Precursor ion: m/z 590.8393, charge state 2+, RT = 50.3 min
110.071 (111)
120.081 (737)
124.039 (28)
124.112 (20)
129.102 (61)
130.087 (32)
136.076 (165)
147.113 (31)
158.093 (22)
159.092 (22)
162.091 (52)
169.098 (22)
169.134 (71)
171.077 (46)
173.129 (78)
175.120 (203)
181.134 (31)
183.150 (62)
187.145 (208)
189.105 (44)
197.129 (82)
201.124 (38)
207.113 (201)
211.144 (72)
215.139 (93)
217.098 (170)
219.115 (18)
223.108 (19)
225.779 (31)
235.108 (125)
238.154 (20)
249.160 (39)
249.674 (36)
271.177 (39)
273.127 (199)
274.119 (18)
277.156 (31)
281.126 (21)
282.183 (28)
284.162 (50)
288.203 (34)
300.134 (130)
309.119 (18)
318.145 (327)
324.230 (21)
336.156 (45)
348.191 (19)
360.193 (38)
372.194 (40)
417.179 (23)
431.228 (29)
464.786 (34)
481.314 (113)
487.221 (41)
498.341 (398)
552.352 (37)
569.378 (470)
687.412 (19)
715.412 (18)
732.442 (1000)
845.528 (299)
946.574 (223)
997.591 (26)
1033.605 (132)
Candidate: FSTLYAPLIR - more likely than not; alternatively FSTIYAPLIR - less likely
The I/L forms fit the peaks equally well.
Peak identities, assuming the first: imm(F) at 120.081, imm(Y) at 136.076, y1-NH3 at 158.093, internal AP at 169.098, y1 at 175.120, internal PL-CO at 183.150, internal TL-CO at 187.145, internal TL-H2O at 197.129, a2 at 207.113, internal PL at 211.144, internal TL at 215.139, b2-H2O at 217.098, b2 at 235.108, internal LY-CO at 249.160, y2-NH3 at 271.177, internal LY at 277.156, internal APL at 282.183, y2 at 288.203, b3-H2O at 318.145, internal PLI at 324.230, b3 at 336.156, internal LYA at 348.191, b4-H2O at 431.228, y8-H2O++ at 464.786, y4-NH3 at 481.314, y4 at 498.341, y5-NH3 at 552.352, y5 at 569.378, y6-NH3 at 715.412, y6 at 732.442, y7 at 845.528, y8 at 946.574, y9 at 1033.605

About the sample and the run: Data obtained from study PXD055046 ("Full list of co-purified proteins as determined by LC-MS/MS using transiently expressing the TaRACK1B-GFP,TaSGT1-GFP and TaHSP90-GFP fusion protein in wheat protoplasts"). Organism: Triticum aestivum. The sample: material: protoplasts; genotype: transient expression of TaSGT1-GFP; treatment: bait TaSGT1-GFP; time: 16 h after transfection; extract: immunoprecipitation eluate. The proteins underwent trypsin digestion. Precursor fragmentation: HCD.